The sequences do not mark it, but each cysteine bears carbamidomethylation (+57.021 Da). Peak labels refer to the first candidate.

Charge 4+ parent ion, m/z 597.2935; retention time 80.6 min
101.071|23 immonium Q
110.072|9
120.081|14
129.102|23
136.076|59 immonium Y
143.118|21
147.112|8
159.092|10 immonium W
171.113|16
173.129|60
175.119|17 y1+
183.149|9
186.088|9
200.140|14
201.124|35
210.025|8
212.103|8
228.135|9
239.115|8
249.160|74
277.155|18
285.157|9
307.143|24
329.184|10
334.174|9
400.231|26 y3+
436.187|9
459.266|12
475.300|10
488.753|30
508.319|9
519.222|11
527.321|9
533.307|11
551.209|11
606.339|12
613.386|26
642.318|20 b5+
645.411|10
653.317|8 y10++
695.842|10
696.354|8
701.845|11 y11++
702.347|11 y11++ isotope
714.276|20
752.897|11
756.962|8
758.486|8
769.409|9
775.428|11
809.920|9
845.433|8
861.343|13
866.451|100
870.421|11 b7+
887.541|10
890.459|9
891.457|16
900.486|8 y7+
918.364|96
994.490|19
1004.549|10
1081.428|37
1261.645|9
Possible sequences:
1) WRPAMIDNPNYQGEWKPQR (confidence 0.90)
Elemental formula: C107H156N32O29S | Error: +0.5 ppm | Intensity explained: 17% | Backbone bonds with an ion: 7 of 18 | Observed mass: 2385.145 Da | Stretches of unproven order: W1-M5, I6-D7, N10-Q12, G13-K16, P17-Q18
Looks chimeric with: IYGFYDECK, charge 2, m/z 597.76; its peaks: 147.11: y1+, 277.16: b2+, 307.14: y2+, 334.17: b3+, 436.19: y3+, 551.21: y4+, 714.28: y5+, 861.34: y6+, 918.36: y7+, 1081.43: y8+

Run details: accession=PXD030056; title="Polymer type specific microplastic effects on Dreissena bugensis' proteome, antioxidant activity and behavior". The biological source of the sample is Dreissena rostriformis bugensis. Sample conditions: material: digestive gland. The proteins had been digested by trypsin. Measurements were performed with Q Exactive HF-X as the instrument.